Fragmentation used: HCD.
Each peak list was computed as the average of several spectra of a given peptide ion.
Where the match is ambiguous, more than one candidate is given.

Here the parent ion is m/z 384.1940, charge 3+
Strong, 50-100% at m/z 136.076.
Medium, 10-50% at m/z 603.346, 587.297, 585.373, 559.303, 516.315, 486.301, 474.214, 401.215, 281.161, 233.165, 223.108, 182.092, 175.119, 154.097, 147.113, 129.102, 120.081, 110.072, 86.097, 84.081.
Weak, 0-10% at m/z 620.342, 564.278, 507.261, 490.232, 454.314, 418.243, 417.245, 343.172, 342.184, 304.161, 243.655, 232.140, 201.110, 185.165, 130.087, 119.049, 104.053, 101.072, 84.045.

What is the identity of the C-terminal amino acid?
R, arginine.

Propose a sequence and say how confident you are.
ARDMLYPER
Match probability: 0.99

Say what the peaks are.
84.045 (E-H2O immonium), 86.097 (L/I immonium), 104.053 (M immonium), 136.076 (Y immonium), 175.119 (y1), 201.110 (y3^2+), 304.161 (y2), 343.172 (b3), 401.215 (y3), 474.214 (b4), 559.303 (a5), 564.278 (y4), 587.297 (b5)

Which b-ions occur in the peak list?
b3, b4 and b5.

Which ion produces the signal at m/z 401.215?
That peak, m/z 401.215, is y3: the last 3 residues (PER), charge 1+.